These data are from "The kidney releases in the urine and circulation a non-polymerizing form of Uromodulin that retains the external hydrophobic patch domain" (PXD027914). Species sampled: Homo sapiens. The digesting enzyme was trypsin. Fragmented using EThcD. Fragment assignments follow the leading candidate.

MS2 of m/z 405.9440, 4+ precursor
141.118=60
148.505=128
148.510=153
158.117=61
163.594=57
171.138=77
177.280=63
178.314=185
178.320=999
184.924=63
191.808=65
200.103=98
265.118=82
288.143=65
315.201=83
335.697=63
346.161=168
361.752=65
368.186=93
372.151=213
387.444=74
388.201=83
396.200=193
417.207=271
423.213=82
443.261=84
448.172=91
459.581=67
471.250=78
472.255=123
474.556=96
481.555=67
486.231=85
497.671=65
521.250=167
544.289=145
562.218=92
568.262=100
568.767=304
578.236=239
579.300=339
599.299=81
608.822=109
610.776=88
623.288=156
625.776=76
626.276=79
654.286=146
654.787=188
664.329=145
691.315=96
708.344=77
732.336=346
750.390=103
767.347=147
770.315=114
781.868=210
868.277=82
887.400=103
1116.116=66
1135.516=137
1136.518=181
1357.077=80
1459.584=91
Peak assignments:
200.103 → b2
315.201 → z2
368.186 → z6++
372.151 → b4
417.207 → y10+++
474.556 → y12+++
486.231 → c5
568.262 → c10++
568.767 → z9++
623.288 → c6
625.776 → c11++
626.276 → c11++ M+1
654.286 → c12++
654.787 → c12++ M+1
732.336 → c13++
767.347 → z13++
887.400 → c8
1135.516 → c10
1136.518 → c10 M+1
Candidate sequences:
1) AQGDPHYTTFDGRR: 99%
Chemical formula: C69H101N23O23; Calculated monoisotopic mass: 1619.7441 Da; Precursor error: +1.7 ppm; Explained intensity: 34%; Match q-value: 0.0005; Taxon: Homo sapiens; Measured neutral mass: 1619.747 Da; Order not fixed by the main ion series: G3-D4, Y7-T8, T9-F10